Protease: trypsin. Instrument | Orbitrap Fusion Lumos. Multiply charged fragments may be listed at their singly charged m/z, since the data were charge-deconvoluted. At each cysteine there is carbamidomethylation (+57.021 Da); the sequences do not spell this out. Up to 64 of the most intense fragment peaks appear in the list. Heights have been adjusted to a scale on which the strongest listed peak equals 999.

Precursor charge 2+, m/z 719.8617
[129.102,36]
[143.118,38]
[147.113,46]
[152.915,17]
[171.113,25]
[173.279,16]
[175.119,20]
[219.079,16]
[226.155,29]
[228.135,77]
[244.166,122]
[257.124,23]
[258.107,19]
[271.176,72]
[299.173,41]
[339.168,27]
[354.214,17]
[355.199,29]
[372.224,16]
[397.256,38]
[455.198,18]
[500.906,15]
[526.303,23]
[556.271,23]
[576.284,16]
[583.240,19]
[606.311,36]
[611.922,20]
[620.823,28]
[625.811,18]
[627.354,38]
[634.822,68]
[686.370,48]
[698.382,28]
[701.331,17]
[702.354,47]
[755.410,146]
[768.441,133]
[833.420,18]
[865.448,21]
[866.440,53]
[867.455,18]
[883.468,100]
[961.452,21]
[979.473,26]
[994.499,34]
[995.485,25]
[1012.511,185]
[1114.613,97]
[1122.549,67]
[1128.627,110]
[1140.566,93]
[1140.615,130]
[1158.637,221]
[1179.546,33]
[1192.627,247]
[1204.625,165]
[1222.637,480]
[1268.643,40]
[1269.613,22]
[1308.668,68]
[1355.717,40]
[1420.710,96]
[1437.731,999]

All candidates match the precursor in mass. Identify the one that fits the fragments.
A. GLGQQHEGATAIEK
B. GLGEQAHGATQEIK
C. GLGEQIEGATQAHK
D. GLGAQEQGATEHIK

Candidate D. b and y ions matched: 7 for A, 9 for B, 6 for C and 17 for D.

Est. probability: 90%
Assignments:
y1-H2O 129.102
a2 143.118
y1 147.113
b2 171.113
b3 228.135
int(GAQ) 257.124
a4 271.176
b4 299.173
y3 397.256
y4 526.303
b6 556.271
y11++ 606.311
y12-H2O++ 625.811
y5 627.354
y12++ 634.822
y6 698.382
y7 755.410
y8-H2O 865.448
y8-NH3 866.440
y8 883.468
y9-H2O 994.499
y9-NH3 995.485
y9 1012.511
y10-H2O 1122.549
y10 1140.566
b12 1179.546
y12 1268.643